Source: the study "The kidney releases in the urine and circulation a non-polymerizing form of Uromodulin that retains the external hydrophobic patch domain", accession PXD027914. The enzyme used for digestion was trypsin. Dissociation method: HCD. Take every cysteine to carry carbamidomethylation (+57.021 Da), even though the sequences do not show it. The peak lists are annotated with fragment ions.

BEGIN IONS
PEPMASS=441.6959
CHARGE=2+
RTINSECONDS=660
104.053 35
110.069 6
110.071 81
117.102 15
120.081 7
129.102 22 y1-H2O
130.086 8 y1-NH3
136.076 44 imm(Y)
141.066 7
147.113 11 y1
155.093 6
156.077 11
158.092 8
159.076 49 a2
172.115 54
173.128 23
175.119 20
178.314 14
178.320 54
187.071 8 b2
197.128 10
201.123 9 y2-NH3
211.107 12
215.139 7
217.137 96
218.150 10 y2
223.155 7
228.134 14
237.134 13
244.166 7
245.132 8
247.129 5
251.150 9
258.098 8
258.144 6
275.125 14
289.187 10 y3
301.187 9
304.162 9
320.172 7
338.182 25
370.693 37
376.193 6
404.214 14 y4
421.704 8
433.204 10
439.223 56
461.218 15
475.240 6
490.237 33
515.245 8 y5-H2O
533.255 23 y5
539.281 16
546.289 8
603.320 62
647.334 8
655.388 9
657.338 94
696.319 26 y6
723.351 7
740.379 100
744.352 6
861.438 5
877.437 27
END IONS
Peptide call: DAYEDAAK
Match confidence: high
Modified residues: none
Calculated monoisotopic mass: 881.3767 Da
Error: +0.6 ppm
Explained intensity: 18%
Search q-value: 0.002
Peptide ends: one end was not made by the enzyme
Residues the ladder does not order: D1-A2